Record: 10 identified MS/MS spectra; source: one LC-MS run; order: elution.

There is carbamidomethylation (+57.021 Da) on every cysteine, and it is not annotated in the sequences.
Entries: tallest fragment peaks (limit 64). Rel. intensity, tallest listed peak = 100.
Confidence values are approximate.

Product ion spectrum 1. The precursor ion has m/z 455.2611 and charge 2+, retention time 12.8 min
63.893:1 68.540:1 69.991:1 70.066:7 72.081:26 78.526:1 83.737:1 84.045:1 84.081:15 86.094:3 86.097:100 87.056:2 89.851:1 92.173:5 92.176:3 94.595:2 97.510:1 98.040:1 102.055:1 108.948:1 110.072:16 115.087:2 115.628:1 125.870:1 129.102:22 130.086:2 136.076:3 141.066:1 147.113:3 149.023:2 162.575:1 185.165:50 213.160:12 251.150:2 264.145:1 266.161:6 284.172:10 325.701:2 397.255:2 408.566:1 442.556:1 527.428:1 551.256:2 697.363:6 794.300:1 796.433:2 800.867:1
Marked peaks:
  147.11 y1 +K
  284.17 y2 +H
  397.26 y3 +L
  697.36 y6 +NAD
  796.43 y7 +V
  213.16 b2 +IV
  129.10 y1-H2O
  130.09 y1-NH3
  266.16 y2-H2O
  185.17 a2
  251.15 internal LH
  72.08 Imm-V
  84.08 Imm-K-NH3
  86.10 Imm-L/I
  87.06 Imm-N
  110.07 Imm-H
Putative peptide: IVNADLHK
Assignment confidence: high
PTMs: none
Share of listed intensity explained: 83%
Cleavages seen: 5 of 7
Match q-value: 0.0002
Protein match: Large ribosomal subunit protein uL2 (rplB, B6EPS8)
Protein's organism: Aliivibrio salmonicida

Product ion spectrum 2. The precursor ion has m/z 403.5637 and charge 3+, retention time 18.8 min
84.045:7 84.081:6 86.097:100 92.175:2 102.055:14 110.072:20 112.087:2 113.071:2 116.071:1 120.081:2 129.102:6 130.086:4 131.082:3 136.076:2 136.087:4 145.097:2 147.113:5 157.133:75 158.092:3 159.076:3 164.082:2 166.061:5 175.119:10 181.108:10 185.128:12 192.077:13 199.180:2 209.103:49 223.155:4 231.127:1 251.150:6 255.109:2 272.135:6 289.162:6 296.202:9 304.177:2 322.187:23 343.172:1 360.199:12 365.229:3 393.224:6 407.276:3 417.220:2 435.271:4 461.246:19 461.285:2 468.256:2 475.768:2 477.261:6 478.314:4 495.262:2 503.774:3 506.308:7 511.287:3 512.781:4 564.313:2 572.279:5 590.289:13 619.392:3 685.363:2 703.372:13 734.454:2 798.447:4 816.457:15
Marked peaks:
  175.12 y1 +R
  289.16 y2 +N
  360.20 y3 +A
  461.25 y4 +T
  231.13 y4++
  590.29 y5 +E
  703.37 y6 +I
  816.46 y7 +L
  477.26 y8++ +H
  512.78 y9++ +A
  185.13 b2 +AI
  393.22 b4 +AH
  506.31 b5 +L
  619.39 b6 +I
  158.09 y1-NH3
  272.14 y2-NH3
  343.17 y3-NH3
  572.28 y5-H2O
  685.36 y6-H2O
  798.45 y7-H2O
  468.26 y8-H2O++
  503.77 y9-H2O++
  157.13 a2
  365.23 a4
  478.31 a5
  181.11 internal AH-CO
  209.10 internal AH
  223.16 internal HL-CO
  251.15 internal HL
  322.19 internal IAH
  435.27 internal IAHL
  84.05 Imm-E-H2O
  86.10 Imm-L/I
  102.06 Imm-E
  110.07 Imm-H
  112.09 Imm-R-NH3
Putative peptide: AIAHLIETANR
Assignment confidence: high
PTMs: none
Share of listed intensity explained: 83%
Cleavages seen: 9 of 10
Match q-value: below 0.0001
Protein match: Exported protein (VSAL_I2192, B6EIK7)
Protein's organism: Aliivibrio salmonicida

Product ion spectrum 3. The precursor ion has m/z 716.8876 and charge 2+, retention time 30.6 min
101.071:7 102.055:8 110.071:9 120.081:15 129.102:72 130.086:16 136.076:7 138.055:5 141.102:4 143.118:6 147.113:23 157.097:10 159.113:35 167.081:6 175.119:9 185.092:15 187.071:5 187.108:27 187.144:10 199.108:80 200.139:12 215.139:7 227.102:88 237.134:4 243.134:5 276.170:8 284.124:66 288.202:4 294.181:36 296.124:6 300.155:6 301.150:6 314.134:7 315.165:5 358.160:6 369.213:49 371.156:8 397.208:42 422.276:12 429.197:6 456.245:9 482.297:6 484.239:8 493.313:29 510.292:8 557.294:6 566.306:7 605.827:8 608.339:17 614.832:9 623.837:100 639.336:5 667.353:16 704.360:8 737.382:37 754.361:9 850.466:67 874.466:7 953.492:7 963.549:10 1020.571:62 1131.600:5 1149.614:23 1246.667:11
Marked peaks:
  147.11 y1 +K
  294.18 y2 +F
  422.28 y3 +K
  493.31 y4 +A
  608.34 y5 +D
  737.38 y6 +E
  850.47 y7 +I
  963.55 y8 +I
  1020.57 y9 +G
  1149.61 y10 +E
  1246.67 y11 +P
  623.84 y11++
  667.35 y12++ +S
  187.11 b2 +VS
  129.10 y1-H2O
  130.09 y1-NH3
  276.17 y2-H2O
  1131.60 y10-H2O
  566.31 y10-H2O++
  614.83 y11-H2O++
  159.11 a2
  157.10 internal SP-CO
  167.08 internal SP-H2O
  185.09 internal SP
  187.07 internal EG
  199.11 internal PE-CO
  200.14 internal AK
  215.14 internal IE-CO
  227.10 internal PE
  243.13 internal IE
  284.12 internal PEG
  296.12 internal SPE-H2O
  300.16 internal EGI
  314.13 internal SPE
  315.17 internal DAK
  358.16 internal IED
  371.16 internal SPEG
  397.21 internal PEGI
  429.20 internal IEDA
  510.29 internal PEGII
  639.34 internal PEGIIE
  102.06 Imm-E
  120.08 Imm-F
Putative peptide: VSPEGIIEDAKFK
Assignment confidence: high
PTMs: none
Share of listed intensity explained: 85%
Cleavages seen: 12 of 12
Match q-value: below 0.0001
Protein match: Iron-sulfur cluster assembly scaffold protein IscU (VSAL_I0718, B6EGX6)
Protein's organism: Aliivibrio salmonicida

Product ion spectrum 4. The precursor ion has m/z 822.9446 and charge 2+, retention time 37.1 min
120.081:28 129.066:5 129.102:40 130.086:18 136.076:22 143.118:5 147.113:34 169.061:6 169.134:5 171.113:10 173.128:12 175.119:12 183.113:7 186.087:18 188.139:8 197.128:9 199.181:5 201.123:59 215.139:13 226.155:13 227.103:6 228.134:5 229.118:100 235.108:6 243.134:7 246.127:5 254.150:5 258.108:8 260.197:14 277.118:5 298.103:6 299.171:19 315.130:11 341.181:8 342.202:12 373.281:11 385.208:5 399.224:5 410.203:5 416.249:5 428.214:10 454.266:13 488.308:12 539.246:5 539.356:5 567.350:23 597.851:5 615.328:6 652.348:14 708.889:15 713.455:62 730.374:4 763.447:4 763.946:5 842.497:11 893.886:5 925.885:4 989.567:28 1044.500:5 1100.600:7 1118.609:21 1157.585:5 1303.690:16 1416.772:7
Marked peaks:
  147.11 y1 +K
  260.20 y2 +L
  373.28 y3 +L
  488.31 y4 +D
  713.46 y6 +PK
  842.50 y7 +E
  989.57 y8 +F
  1118.61 y9 +E
  1303.69 y11 +GQ
  652.35 y11++
  1416.77 y12 +L
  708.89 y12++
  229.12 b2 +VE
  342.20 b3 +L
  399.22 b4 +G
  1157.59 b10
  129.10 y1-H2O
  130.09 y1-NH3
  1100.60 y9-H2O
  615.33 y10-NH3++
  201.12 a2
  143.12 internal LG-CO
  171.11 internal LG
  186.09 internal GQ
  215.14 internal EL-CO
  226.16 internal PK
  227.10 internal EP
  243.13 internal EL
  258.11 internal QE
  277.12 internal EF
  299.17 internal LGQ
  315.13 internal GQE
  341.18 internal PKD
  428.21 internal ELGQ
  454.27 internal PKDL
  567.35 internal PKDLL
  120.08 Imm-F
Putative peptide: VELGQEFEPKDLLK
Assignment confidence: high
PTMs: none
Share of listed intensity explained: 80%
Cleavages seen: 11 of 13
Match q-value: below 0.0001
Protein match: Acetyl-coenzyme A carboxylase carboxyl transferase subunit beta (accD, B6EIW7)
Protein's organism: Aliivibrio salmonicida

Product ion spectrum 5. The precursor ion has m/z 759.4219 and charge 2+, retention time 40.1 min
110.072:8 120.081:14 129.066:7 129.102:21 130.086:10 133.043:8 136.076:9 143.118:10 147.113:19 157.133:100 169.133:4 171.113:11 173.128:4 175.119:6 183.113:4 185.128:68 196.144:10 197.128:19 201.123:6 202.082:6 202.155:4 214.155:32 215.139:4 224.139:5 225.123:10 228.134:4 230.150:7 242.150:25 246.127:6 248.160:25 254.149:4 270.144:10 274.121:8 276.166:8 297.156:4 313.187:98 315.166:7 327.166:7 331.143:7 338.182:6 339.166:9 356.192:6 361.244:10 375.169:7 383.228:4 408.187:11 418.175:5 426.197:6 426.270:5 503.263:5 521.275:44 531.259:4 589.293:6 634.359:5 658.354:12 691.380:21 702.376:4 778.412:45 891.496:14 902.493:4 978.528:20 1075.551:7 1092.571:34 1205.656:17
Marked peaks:
  147.11 y1 +K
  248.16 y2 +T
  361.24 y3 +L
  521.28 y4 +C
  634.36 y5 +I
  691.38 y6 +G
  778.41 y7 +S
  891.50 y8 +L
  978.53 y9 +S
  1092.57 y10 +N
  1205.66 y11 +I
  185.13 b2 +AI
  313.19 b3 +Q
  426.27 b4 +I
  129.10 y1-H2O
  130.09 y1-NH3
  230.15 y2-H2O
  503.26 y4-H2O
  1075.55 y10-NH3
  658.35 y12-H2O++
  157.13 a2
  143.12 internal GI-CO
  171.11 internal GI
  173.13 internal SL-CO
  183.11 internal SL-H2O
  197.13 internal LT-H2O
  201.12 internal SL
  202.08 internal NS
  214.16 internal IQ-CO
  215.14 internal LT
  228.13 internal IN
  242.15 internal IQ
  246.13 internal IC-CO
  274.12 internal IC
  297.16 internal INS-H2O
  315.17 internal INS
  331.14 internal GIC
  356.19 internal QIN
  375.17 internal CLT
  418.18 internal SGIC
  133.04 Imm-C(cam)
Putative peptide: AIQINSLSGICLTK
Assignment confidence: high
PTMs: only the fixed ones
Share of listed intensity explained: 83%
Cleavages seen: 12 of 13
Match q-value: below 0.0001
Protein match: Adenylosuccinate synthetase (purA, B6EMQ2)
Protein's organism: Aliivibrio salmonicida

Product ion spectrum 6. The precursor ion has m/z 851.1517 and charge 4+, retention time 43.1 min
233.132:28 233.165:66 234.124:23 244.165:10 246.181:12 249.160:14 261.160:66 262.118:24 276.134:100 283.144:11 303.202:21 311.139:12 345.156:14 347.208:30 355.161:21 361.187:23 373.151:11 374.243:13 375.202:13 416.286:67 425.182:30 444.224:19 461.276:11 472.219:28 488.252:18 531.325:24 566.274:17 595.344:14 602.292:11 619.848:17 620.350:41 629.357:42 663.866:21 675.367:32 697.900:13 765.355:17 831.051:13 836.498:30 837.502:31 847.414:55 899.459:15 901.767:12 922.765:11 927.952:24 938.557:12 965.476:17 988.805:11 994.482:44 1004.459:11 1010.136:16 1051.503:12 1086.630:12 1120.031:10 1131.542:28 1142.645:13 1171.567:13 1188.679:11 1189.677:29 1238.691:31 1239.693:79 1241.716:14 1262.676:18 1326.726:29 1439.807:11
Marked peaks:
  246.18 y2 +VK
  303.20 y3 +G
  416.29 y4 +L
  675.37 y7 +GSD
  847.41 y9 +GD
  994.48 y10 +F
  1131.54 y11 +H
  566.27 y11++
  927.95 y17++
  922.77 y24+++
  276.13 b3 +AGF
  375.20 b4 +V
  472.22 b5-NH3
  347.21 a4
  355.16 internal PEQ
  361.19 internal FVN
  425.18 internal NFY
Putative peptide: AGFVNFYISTHYM(ox)PEQIQQHFGDGSDLGVK
Assignment confidence: fairly high
PTMs: oxidation on M13
Share of listed intensity explained: 36%
Cleavages seen: 11 of 29
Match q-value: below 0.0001
Protein match: Nucleotidyl transferase (VSAL_I0167, B6EPC4)
Protein's organism: Aliivibrio salmonicida

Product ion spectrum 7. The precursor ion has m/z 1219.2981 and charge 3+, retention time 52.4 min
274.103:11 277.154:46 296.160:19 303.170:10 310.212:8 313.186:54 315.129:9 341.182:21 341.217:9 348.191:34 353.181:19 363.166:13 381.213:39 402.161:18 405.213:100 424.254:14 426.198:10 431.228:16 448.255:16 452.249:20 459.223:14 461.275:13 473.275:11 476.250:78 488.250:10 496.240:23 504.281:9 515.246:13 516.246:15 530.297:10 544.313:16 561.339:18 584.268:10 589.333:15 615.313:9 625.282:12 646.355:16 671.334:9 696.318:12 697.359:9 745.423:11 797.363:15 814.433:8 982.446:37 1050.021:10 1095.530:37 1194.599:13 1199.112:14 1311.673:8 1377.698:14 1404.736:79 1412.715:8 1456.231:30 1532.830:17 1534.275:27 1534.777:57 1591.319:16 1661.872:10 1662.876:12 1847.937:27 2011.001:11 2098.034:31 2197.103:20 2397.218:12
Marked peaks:
  381.21 y3 +YAK
  496.24 y4 +D
  625.28 y5 +E
  696.32 y6 +A
  797.36 y7 +T
  982.45 y9 +GQ
  1095.53 y10 +L
  1194.60 y11 +V
  1404.74 y13 +PL
  1532.83 y14 +K
  1661.87 y15 +E
  1847.94 y17 +GE
  2011.00 y18 +Y
  2098.03 y19 +S
  2197.10 y20 +V
  2397.22 y22 +SI
  1199.11 y22++
  1412.72 y26++
  1456.23 y27++ +S
  1534.28 y29++ +GV
  277.15 b2 +YL
  405.21 b3 +Q
  476.25 b4 +A
  589.33 b5 +L
  646.36 b6 +G
  745.42 b7 +V
  459.22 b4-NH3
  448.26 a4
  561.34 a5
  274.10 internal SAD
  310.21 internal PLV
  313.19 internal LQA
  315.13 internal ADQ
  341.22 internal ALGV
  402.16 internal SADQ
  1534.78 y29++ isotope
  1662.88 y15 isotope
Putative peptide: YLQALGVSADQISIVSYGEEKPLVLGQTAEDYAK
Assignment confidence: high
PTMs: none
Share of listed intensity explained: 72%
Cleavages seen: 23 of 33
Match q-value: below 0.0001
Protein match: Peptidoglycan-associated lipoprotein (pal, B6EGK4)
Protein's organism: Aliivibrio salmonicida

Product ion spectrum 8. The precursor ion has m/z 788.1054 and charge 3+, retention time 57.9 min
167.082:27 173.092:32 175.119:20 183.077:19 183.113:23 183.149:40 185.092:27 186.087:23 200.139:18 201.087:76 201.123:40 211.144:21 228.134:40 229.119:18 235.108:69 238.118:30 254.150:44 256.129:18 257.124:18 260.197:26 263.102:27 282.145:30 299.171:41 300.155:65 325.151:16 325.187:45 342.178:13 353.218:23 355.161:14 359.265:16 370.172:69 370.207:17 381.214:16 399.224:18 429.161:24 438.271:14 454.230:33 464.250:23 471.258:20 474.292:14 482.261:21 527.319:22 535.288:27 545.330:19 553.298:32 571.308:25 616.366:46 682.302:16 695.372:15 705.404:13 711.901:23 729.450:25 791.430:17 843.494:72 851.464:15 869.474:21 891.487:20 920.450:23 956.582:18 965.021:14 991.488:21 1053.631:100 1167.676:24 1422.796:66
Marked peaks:
  260.20 y2 +LK
  359.27 y3 +V
  474.29 y4 +D
  545.33 y5 +A
  616.37 y6 +A
  729.45 y7 +I
  843.49 y8 +N
  956.58 y9 +I
  1053.63 y10 +P
  527.32 y10++
  1167.68 y11 +N
  1422.80 y14 +PSA
  711.90 y14++
  201.09 b2 +EA
  300.16 b3 +V
  399.22 b4 +V
  571.31 b6 +TA
  869.47 b9 +INA
  183.08 b2-H2O
  282.15 b3-H2O
  381.21 b4-H2O
  482.26 b5-H2O
  553.30 b6-H2O
  851.46 b9-H2O
  173.09 a2
  167.08 internal PS-H2O
  183.11 internal VT-H2O
  183.15 internal PI-CO
  185.09 internal PS
  186.09 internal NA
  200.14 internal IN-CO
  201.12 internal VT
  211.14 internal PI
  228.13 internal IN
  238.12 internal APS-H2O
  256.13 internal APS
  257.12 internal NAA
  299.17 internal AIN
  325.19 internal NPI
  370.17 internal PSAN
  370.21 internal AINA
  438.27 internal PINI
Putative peptide: EAVVTAINAAPSANPINIAADVLK
Assignment confidence: high
PTMs: none
Share of listed intensity explained: 73%
Cleavages seen: 16 of 23
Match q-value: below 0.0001
Protein match: Integral membrane component of multidrug efflux system (VSAL_I0089, B6EP35)
Protein's organism: Aliivibrio salmonicida

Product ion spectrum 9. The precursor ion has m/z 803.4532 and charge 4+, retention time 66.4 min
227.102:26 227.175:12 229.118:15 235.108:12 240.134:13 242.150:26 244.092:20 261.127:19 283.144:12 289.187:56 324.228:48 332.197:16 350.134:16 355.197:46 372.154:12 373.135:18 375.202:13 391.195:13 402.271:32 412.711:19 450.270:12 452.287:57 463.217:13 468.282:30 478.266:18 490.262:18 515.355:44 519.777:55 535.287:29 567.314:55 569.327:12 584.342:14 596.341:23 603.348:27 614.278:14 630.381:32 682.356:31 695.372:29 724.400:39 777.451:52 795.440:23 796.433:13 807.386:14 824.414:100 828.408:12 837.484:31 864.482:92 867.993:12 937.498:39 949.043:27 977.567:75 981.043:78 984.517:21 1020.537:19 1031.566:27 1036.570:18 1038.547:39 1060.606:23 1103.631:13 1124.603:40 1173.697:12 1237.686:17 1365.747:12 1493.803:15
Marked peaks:
  289.19 y3 +AAK
  402.27 y4 +L
  515.36 y5 +L
  630.38 y6 +D
  777.45 y7 +F
  864.48 y8 +S
  977.57 y9 +L
  1124.60 y10 +M(ox)
  1237.69 y11 +L
  1365.75 y12 +Q
  1493.80 y13 +Q
  867.99 y15++ +KI
  981.04 y17++ +PE
  1031.57 y18++ +T
  1036.57 b9
  1060.61 y10-CH4SO
  795.44 y14-NH3++
  949.04 y17-CH4SO++
  324.23 internal PLL
  350.13 internal SFD
  355.20 internal PEK
  372.15 internal QDQ
  373.14 internal DQE
  452.29 internal PLLQ
  463.22 internal LSFD
  468.28 internal PEKI
  567.31 internal PLLQD
  596.34 internal PEKIQ
  695.37 internal PLLQDQ
  724.40 internal PEKIQQ
Putative peptide: LVPLLQDQELTPEKIQQLM(ox)LSFDLLAAK
Assignment confidence: fairly high
PTMs: oxidation on M19
Share of listed intensity explained: 58%
Cleavages seen: 15 of 27
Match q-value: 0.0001
Protein match: Lipoprotein (VSAL_I2040, B6EHR3)
Protein's organism: Aliivibrio salmonicida

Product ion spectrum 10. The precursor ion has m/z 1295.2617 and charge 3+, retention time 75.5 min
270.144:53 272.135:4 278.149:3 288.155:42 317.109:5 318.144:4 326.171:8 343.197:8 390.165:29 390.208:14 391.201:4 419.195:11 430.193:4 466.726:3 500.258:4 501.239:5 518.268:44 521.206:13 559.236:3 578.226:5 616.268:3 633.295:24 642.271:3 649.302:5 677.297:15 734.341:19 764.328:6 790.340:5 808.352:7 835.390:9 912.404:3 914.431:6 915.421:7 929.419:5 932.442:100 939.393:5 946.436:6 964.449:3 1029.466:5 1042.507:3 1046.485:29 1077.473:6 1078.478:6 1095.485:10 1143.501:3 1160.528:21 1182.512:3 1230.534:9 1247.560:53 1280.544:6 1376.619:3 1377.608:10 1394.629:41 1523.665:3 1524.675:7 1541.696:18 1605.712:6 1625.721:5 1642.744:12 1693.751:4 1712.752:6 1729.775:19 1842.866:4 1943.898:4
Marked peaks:
  390.21 y3 +TNR
  518.27 y4 +Q
  633.30 y5 +D
  734.34 y6 +T
  835.39 y7 +T
  932.44 y8 +P
  466.73 y8++
  1046.49 y9 +N
  1160.53 y10 +N
  1247.56 y11 +S
  1394.63 y12 +F
  1541.70 y13 +F
  1642.74 y14 +T
  1729.78 y15 +S
  1842.87 y16 +L
  1943.90 y17 +T
  288.16 b3 +SSL
  419.20 b4 +M
  808.35 b7 +PYE
  939.39 b8 +M
  1095.49 b10 +GV
  1182.51 b11 +S
  272.14 y2-NH3
  500.26 y4-H2O
  501.24 y4-NH3
  616.27 y5-NH3
  914.43 y8-H2O
  915.42 y8-NH3
  1029.47 y9-NH3
  1143.50 y10-NH3
  1230.53 y11-NH3
  1376.62 y12-H2O
  1377.61 y12-NH3
  1524.68 y13-NH3
  1625.72 y14-NH3
  1712.75 y15-NH3
  270.14 b3-H2O
  790.34 b7-H2O
  1077.47 b10-H2O
  391.20 a4
  317.11 internal NSD
  390.17 internal PYE
  430.19 internal INSD
  521.21 internal MPYE
  578.23 internal PYEMG
  677.30 internal PYEMGV
  1078.48 b10-H2O isotope
Putative peptide: SSLMPYEMGVSSINSDLETLSTFFSNNPTTDQTNR
Assignment confidence: high
PTMs: none
Share of listed intensity explained: 90%
Cleavages seen: 21 of 34
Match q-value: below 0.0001
Protein match: Methyl-accepting chemotaxis protein (VSAL_II0170, B6EQF2)
Protein's organism: Aliivibrio salmonicida

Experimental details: Sample: Aliivibrio salmonicida LFI1238. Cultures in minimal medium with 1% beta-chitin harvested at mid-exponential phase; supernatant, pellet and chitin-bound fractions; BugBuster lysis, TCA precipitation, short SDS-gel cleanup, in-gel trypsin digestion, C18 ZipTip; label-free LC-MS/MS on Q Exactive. Experimental condition: strain: LFI1238; medium: minimal medium with 1% beta-chitin as sole carbon source; time: mid-exponential phase. The peptides result from digestion with trypsin. The instrument in this experiment was Q Exactive; ions were fragmented by HCD.